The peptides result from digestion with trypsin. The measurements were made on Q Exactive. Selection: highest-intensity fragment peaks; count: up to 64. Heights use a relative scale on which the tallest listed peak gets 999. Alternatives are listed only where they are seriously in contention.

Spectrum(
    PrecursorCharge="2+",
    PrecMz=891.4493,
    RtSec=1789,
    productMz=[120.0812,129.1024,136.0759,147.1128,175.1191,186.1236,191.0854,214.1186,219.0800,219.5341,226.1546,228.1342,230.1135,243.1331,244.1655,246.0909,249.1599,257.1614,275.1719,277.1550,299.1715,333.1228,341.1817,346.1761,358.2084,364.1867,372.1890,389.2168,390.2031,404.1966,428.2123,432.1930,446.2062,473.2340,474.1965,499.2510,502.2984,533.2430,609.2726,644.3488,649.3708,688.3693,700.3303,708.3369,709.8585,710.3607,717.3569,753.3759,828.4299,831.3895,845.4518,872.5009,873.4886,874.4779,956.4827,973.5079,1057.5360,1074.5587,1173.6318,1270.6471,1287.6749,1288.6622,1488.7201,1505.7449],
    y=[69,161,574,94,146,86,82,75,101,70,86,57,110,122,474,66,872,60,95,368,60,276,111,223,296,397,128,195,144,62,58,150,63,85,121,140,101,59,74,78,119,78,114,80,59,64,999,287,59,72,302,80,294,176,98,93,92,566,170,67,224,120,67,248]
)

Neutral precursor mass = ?
1780.884 Da, calculated as (m/z − 1.00728) × 2.

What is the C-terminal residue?
Lysine, symbol K.

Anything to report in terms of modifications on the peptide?
No, nothing to report.

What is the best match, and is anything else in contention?
YISMNVTQKPFDNPK (near certain)

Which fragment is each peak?
717.3569 -> y6, 249.1599 -> a2, 136.0759 -> imm. Y, 1074.5587 -> y9, 244.1655 -> y2, 364.1867 -> b3, 277.1550 -> b2, 845.4518 -> y7, 358.2084 -> y3, 753.3759 -> y13++, 333.1228 -> internal-SMN, 1505.7449 -> y13, 1287.6749 -> y11, 346.1761 -> b3-H2O, 1173.6318 -> y10, 129.1024 -> y1-H2O, 432.1930 -> internal-SMNV, 474.1965 -> internal-PFDN, 700.3303 -> y6-NH3, 341.1817 -> y3-NH3, 230.1135 -> internal-TQ, 219.0800 -> internal-SM, 956.4827 -> y8-NH3, 147.1128 -> y1, 973.5079 -> y8, 1057.5360 -> y9-NH3, 226.1546 -> y2-H2O, 186.1236 -> internal-NV-CO, 473.2340 -> y4, 191.0854 -> internal-SM-CO, 708.3369 -> b6, 214.1186 -> internal-NV, 609.2726 -> b5, 120.0812 -> imm. F, 1488.7201 -> y13-NH3, 1270.6471 -> y11-NH3, 246.0909 -> internal-MN, 710.3607 -> y12++ isotope, 446.2062 -> internal-ISMN, 257.1614 -> internal-QK, 828.4299 -> y7-NH3, 709.8585 -> y12++

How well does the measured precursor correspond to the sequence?
Calc. m/z 891.4482, error +1.3 ppm.

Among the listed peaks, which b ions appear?
b2, b3, b5 and b6.

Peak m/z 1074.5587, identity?
For m/z 1074.5587, the assignment is y9: the last 9 residues (TQKPFDNPK), charge 1+.

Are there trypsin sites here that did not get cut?
It has none.